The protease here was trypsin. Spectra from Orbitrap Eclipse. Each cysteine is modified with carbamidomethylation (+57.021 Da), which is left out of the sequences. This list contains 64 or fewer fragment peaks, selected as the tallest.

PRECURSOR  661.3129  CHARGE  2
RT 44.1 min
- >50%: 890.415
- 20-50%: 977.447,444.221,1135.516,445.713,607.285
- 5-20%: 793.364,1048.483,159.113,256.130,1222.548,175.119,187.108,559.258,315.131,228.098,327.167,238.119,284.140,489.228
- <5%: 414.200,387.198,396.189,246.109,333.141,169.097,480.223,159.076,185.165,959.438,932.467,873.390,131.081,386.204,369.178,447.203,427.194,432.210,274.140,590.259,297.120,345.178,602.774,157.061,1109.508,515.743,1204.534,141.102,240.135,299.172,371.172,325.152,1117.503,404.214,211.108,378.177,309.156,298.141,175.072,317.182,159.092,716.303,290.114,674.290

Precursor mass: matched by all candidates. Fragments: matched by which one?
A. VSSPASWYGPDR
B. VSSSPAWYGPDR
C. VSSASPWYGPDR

Answer: C

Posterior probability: 99%
Assignments: 131.08 -> internal-SA-28 | 157.06 -> internal-SS-18 | 159.08 -> internal-SA | 159.09 -> imm. W | 159.11 -> a2 | 169.10 -> b2-18 | 175.07 -> internal-SS | 175.12 -> y1 | 187.11 -> b2 | 228.10 -> internal-SSA-18 | 246.11 -> internal-SSA | 256.13 -> b3-18 | 274.14 -> b3 | 284.14 -> internal-PW | 317.18 -> a4 | 327.17 -> b4-18 | 333.14 -> internal-SSAS | 345.18 -> b4 | 371.17 -> internal-SPW | 387.20 -> y3 | 404.21 -> a5 | 414.20 -> b5-18 | 427.19 -> y4-17 | 432.21 -> b5 | 444.22 -> y4 | 445.71 -> y7(2+) | 447.20 -> internal-PWY | 480.22 -> y8-18(2+) | 489.23 -> y8(2+) | 515.74 -> y9-18(2+) | 559.26 -> y10-18(2+) | 590.26 -> y5-17 | 602.77 -> y11-18(2+) | 607.29 -> y5 | 716.30 -> internal-PWYGPD | 793.36 -> y6 | 873.39 -> y7-17 | 890.42 -> y7 | 959.44 -> y8-18 | 977.45 -> y8 | 1048.48 -> y9 | 1117.50 -> y10-18 | 1135.52 -> y10 | 1204.53 -> y11-18 | 1222.55 -> y11